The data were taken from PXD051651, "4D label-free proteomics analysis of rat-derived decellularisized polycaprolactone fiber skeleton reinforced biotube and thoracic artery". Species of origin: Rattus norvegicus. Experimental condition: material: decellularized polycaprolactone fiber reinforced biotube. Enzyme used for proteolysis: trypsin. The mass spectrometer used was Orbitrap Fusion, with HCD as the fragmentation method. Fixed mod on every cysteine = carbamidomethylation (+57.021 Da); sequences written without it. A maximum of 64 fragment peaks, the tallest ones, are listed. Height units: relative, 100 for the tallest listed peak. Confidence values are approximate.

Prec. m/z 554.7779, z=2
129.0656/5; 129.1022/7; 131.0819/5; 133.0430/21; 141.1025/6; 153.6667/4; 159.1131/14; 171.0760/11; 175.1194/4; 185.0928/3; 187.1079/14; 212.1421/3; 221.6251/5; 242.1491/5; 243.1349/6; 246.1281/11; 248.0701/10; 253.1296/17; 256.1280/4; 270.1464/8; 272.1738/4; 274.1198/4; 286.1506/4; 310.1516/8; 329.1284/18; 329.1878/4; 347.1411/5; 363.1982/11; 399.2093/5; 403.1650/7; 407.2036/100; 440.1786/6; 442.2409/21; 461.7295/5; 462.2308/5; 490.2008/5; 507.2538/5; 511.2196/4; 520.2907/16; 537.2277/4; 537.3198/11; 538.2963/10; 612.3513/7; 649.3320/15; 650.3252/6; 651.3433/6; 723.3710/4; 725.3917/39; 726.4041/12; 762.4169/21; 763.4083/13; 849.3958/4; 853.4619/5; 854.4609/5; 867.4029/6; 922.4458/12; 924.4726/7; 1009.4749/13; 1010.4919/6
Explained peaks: 133.0430 (immonium C(cam)), 159.1131 (a2), 187.1079 (b2), 243.1349 (internal LE), 248.0701 (internal SC), 253.1296 (y2), 310.1516 (y3), 329.1284 (b3-H2O), 347.1411 (b3), 403.1650 (internal CLE), 407.2036 (y4), 461.7295 (y8++), 462.2308 (y8++ isotope), 490.2008 (internal SCLE), 520.2907 (y5), 649.3320 (y6), 762.4169 (y7), 922.4458 (y8), 1009.4749 (y9)
Possible peptides:
  VSCLEIPGPH (confidence 99%)
Calculated mass: 1107.5383 Da; Error: +2.7 ppm; Explained intensity: 51%; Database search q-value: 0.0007; Species: Rattus norvegicus; Observed mass: 1107.541 Da; Order not fixed by the main ion series: P9-H10